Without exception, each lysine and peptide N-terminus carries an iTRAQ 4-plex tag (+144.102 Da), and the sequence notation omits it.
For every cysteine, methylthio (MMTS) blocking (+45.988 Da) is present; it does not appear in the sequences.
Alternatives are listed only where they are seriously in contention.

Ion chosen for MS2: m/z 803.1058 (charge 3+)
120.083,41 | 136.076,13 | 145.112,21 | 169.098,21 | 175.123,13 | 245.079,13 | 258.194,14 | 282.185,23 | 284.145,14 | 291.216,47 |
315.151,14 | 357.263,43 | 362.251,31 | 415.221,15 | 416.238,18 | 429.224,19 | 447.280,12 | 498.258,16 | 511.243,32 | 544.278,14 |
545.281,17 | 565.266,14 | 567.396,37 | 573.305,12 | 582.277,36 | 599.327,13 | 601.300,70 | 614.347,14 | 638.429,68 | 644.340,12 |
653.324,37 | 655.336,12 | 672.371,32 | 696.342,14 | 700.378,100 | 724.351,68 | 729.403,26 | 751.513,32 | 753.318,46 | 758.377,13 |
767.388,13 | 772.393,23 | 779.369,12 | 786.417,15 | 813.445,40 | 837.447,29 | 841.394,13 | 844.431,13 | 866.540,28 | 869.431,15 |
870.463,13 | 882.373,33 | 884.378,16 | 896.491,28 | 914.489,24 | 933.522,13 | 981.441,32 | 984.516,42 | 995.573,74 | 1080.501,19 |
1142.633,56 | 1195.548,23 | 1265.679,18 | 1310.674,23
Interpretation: LVPLAIDEFPALFIAAACAK - 0.99
Modifications: only the fixed ones
Precursor mass error: -14.2 ppm
Intensity explained: 45%
Bonds covered: 16 of 19
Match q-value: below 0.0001
Source protein: 3-phosphoshikimate 1-carboxyvinyltransferase (aroA, B5EQ20)
Position in protein: 308-327
Protein's organism: Acidithiobacillus ferrooxidans
Observed mass: 2406.296 Da
Residues the ladder does not order: P3-L4, P10-L12
Matched peaks:
120.083,41 immonium F | 136.076,13 ? | 145.112,21 ? | 169.098,21 internal PA | 175.123,13 ? | 245.079,13 ? | 258.194,14 b1+ | 282.185,23 ? | 284.145,14 ? | 291.216,47 y1+ |
315.151,14 ? | 357.263,43 b2+ | 362.251,31 y2+ | 415.221,15 ? | 416.238,18 ? | 429.224,19 ? | 447.280,12 ? | 498.258,16 ? | 511.243,32 y3+ | 544.278,14 ? |
545.281,17 ? | 565.266,14 y4-NH3+ | 567.396,37 b4+ | 573.305,12 ? | 582.277,36 y4+ | 599.327,13 ? | 601.300,70 ? | 614.347,14 ? | 638.429,68 b5+ | 644.340,12 ? |
653.324,37 y5+ | 655.336,12 ? | 672.371,32 ? | 696.342,14 ? | 700.378,100 ? | 724.351,68 y6+ | 729.403,26 ? | 751.513,32 b6+ | 753.318,46 ? | 758.377,13 ? |
767.388,13 ? | 772.393,23 ? | 779.369,12 ? | 786.417,15 ? | 813.445,40 ? | 837.447,29 y7+ | 841.394,13 ? | 844.431,13 ? | 866.540,28 b7+ | 869.431,15 ? |
870.463,13 ? | 882.373,33 ? | 884.378,16 ? | 896.491,28 ? | 914.489,24 ? | 933.522,13 ? | 981.441,32 ? | 984.516,42 y8+ | 995.573,74 b8+ | 1080.501,19 ? |
1142.633,56 b9+ | 1195.548,23 ? | 1265.679,18 y11+ | 1310.674,23 ?

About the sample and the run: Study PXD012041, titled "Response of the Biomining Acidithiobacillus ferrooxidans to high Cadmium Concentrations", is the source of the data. The sample originates from Acidithiobacillus ferrooxidans ATCC 53993. Sample details: strain: ATCC 53993; material: cells; itraq mix: control (114), adapted to 100 mM CdSO4 (115), 60 min shock in 75 mM CdSO4 (116). Proteolysis was carried out with trypsin. Measured on TripleTOF 5600.